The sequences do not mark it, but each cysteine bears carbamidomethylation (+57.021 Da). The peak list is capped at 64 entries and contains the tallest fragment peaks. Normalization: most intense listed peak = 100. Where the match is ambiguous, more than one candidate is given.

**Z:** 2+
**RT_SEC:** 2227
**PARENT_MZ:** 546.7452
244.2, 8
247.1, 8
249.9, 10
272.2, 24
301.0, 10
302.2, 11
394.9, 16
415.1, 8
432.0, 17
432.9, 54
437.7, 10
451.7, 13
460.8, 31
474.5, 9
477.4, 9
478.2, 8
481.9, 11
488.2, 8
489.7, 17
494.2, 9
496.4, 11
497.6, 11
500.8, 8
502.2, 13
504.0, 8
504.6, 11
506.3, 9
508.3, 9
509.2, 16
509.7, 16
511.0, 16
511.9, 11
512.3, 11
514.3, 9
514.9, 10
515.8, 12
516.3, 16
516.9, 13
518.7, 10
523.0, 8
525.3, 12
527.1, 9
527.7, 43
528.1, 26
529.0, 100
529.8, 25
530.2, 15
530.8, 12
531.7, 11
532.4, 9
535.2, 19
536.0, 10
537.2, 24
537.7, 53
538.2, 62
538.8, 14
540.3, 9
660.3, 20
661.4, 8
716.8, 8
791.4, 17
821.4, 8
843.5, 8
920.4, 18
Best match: TAEMDCLPR
How sure: 99%
Modified residues: only the fixed ones | Molecular formula: C43H73N13O16S2 | Monoisotopic mass: 1091.4740 Da | Error: +1.7 ppm | Intensity explained: 21% | Residues whose order the peaks leave open: D5-L7, P8-R9
Matched peaks: 272.2 (y2) | 302.2 (b3) | 415.1 (b4-H2O) | 460.8 (y7++) | 496.4 (y8++) | 538.2 (precursor-H2O++) | 660.3 (y5) | 661.4 (y5 13C) | 791.4 (y6) | 821.4 (b7) | 920.4 (y7)

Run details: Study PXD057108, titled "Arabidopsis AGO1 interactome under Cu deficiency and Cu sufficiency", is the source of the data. Sample organism: Arabidopsis thaliana. The sample: strain: Col-0; material: seedlings; time: 12 days growth; extract: Strep-Tactin affinity purification of TST-AGO1 complexes. Protein cleavage by trypsin. Acquisition: CID on Orbitrap Fusion. MS2 resolution: low (0.5 m/z tolerance).